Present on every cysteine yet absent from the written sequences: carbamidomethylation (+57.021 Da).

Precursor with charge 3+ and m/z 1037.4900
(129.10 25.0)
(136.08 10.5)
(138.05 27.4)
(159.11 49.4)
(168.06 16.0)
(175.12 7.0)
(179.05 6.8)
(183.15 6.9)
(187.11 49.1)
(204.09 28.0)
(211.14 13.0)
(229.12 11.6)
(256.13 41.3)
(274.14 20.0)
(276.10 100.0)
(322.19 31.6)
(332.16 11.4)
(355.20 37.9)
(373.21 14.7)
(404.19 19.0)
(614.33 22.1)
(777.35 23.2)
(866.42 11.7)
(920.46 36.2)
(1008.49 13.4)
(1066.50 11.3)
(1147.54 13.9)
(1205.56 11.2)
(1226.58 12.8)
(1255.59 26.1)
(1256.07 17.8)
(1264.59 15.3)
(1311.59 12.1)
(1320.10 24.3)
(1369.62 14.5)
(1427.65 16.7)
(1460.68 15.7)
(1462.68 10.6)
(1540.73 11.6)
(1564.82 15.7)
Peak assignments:
175.12 → y1+
322.19 → y2+
777.35 → y7+
1264.59 → y12+
1427.65 → y13+
1540.73 → y14+
1008.49 → y18++
1147.54 → y20++
1320.10 → y23++
1369.62 → y24++
1462.68 → y26++
187.11 → b2+
274.14 → b3+
373.21 → b4+
1311.59 → y23-NH3++
256.13 → b3-H2O+
355.20 → b4-H2O+
159.11 → a2+
229.12 → int. VE
136.08 → Imm-Y
Rank 1: SVSVVETDYDQYALLYSQGSKGPGEDFR
Posterior probability: 90%
Mods: none; Formula: C137H204N34O49; Calculated mass: 3109.4516 Da; Intensity explained: 50%; Protein match: Prostaglandin-H2 D-isomerase (PTGDS, P41222); Species: Homo sapiens

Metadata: Material from Homo sapiens was analysed. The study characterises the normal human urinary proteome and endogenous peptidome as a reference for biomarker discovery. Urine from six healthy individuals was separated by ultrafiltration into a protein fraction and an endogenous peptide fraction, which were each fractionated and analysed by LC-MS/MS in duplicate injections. Recorded for this sample: material: urine; clinical group: healthy; extract: protein fraction (ultrafiltration retentate, digested); fraction: fraction 6; method: LC-MS/MS, Q Exactive. MS/MS fragmentation: HCD.